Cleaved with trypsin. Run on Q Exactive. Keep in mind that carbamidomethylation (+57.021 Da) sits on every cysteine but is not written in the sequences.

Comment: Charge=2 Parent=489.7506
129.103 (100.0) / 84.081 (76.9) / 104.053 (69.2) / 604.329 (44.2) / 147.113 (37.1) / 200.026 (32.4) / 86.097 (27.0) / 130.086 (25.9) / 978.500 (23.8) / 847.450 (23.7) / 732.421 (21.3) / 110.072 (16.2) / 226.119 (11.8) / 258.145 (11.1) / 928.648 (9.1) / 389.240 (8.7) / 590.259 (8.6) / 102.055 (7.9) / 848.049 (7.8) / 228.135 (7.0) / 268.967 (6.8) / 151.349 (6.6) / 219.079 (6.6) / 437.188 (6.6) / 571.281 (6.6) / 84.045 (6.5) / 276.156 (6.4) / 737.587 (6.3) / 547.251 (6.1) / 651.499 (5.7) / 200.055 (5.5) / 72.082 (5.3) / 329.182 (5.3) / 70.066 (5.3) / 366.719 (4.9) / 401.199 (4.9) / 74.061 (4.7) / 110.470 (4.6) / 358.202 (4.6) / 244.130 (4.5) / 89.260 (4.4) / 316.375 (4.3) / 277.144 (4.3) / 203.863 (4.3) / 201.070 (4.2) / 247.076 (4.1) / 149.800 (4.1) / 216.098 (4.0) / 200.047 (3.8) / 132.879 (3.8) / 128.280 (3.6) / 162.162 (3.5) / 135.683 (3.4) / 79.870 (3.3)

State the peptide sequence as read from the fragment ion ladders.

The precursor ion at m/z 489.7506 carries charge 2+, so its neutral mass is 977.487 Da.

y ladder, starting at 19.018 for water plus a proton, read from the C-terminus:
y1 147.113: +128.095 = K
y2 276.156: +129.043 = E
y3 389.240: +113.084 = L/I
y5 604.329: +215.089 = maybe N + T, or Q + S; order not shown
y6 732.421: +128.092 = K
y7 847.450: +115.029 = D
The whole peptide (MH+) lies 131.04 above the last y ion, matching M

b series, N-terminal end first, starting from the mass of a proton (1.007):
b2 247.076: +246.069 = maybe D + M; order not shown
b 590.259: +343.183 = a gap, left open
What remains between the final b ion and the whole peptide (MH+, less water)? 370.22 = a gap, left open

Result: MDK[215.089]LEK, incomplete where a mass is shown. Each L may be isoleucine.

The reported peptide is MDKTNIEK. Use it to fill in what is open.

TN weighs 215.091, for the gap of 215.089.
The whole peptide comes to 977.485 Da, against 977.487 measured.

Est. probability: 99%
Fragment ions:
129.10,y1-18
84.08,K-17 immonium
104.05,M immonium
604.33,y5
147.11,y1
86.10,L/I immonium
130.09,y1-17
847.45,y7
732.42,y6
258.15,y2-18
389.24,y3
590.26,b5
102.06,E immonium
228.14,int. NI
219.08,a2
84.05,E-18 immonium
276.16,y2
329.18,int. TNI
366.72,y6(2+)
74.06,T immonium
358.20,y6-17(2+)
244.13,int. DK
247.08,b2
216.10,int. TN